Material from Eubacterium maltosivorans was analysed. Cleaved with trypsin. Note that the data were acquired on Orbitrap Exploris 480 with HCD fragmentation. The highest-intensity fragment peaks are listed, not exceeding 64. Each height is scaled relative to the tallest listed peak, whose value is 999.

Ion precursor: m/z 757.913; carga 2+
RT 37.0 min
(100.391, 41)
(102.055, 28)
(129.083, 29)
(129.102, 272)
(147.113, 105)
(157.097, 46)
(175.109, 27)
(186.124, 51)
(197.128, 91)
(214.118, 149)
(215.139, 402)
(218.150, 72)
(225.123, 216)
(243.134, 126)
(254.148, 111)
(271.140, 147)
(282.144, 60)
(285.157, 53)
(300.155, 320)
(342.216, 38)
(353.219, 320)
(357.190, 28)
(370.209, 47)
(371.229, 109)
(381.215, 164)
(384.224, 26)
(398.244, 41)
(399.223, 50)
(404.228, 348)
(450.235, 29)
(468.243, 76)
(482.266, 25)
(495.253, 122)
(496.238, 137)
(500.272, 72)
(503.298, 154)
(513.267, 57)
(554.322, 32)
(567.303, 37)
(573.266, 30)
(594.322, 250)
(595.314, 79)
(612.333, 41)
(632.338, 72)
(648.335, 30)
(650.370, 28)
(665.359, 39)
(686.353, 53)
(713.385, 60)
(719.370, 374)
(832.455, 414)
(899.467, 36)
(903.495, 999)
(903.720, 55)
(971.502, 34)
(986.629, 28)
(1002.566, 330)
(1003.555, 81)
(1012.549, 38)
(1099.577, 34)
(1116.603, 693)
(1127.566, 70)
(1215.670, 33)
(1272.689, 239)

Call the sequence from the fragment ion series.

The precursor sits at m/z 757.913 with charge 2+, so the neutral mass is 1513.811 Da.

y ladder, read from the C-terminal end, beginning with water plus a proton (19.018):
y1 147.113: +128.095 = K
y2 218.150: +71.037 = A
y3 404.228: +186.078 = W
y4 503.298: +99.070 = V
y5 632.338: +129.040 = E
y6 719.370: +87.032 = S
y7 832.455: +113.085 = L/I
y8 903.495: +71.040 = A
y9 1002.566: +99.071 = V
y10 1116.603: +114.037 = N
y11 1215.670: +99.067 = V
y12 1272.689: +57.019 = G
From the end of the y ladder to the whole peptide (MH+): 242.13 = maybe E + L/I, or K + N; order not shown

Reading from the N-terminal end, the b series starts at a proton (1.007):
b2 243.134: +242.127 = maybe E + L/I, or K + N; order not shown
b3 300.155: +57.021 = G
b4 399.223: +99.068 = V
b5 513.267: +114.044 = N
b6 612.333: +99.066 = V

Result: <242.127>GVNVALSEVWAK, incomplete where a mass is shown. Mass does not tell L from I, so L stands for either.

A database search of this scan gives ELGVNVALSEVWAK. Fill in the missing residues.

Gap 242.127 -> EL (242.127)
Total: 1513.814 Da calculated, 1513.811 Da from the precursor.

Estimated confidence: 99%
Annotation:
903.495 → y8
1116.603 → y10
832.455 → y7
215.139 → a2
719.370 → y6
404.228 → y3
1002.566 → y9
300.155 → b3
129.102 → y1-H2O
594.322 → b6-H2O
1272.689 → y12
225.123 → b2-H2O
381.215 → b4-H2O
503.298 → y4
214.118 → int VN
271.140 → int GVN
496.238 → b5-NH3
243.134 → b2
495.253 → b5-H2O
371.229 → a4
147.113 → y1
595.314 → b6-NH3
632.338 → y5
218.150 → y2
282.144 → b3-H2O
513.267 → b5
285.157 → int NVA
186.124 → int VN-CO
399.223 → b4
370.209 → int GVNV
157.097 → int GV
612.333 → b6
665.359 → b7-H2O
1099.577 → y10-NH3
1215.670 → y11
102.055 → a1
357.190 → int VWA
384.224 → int LGVN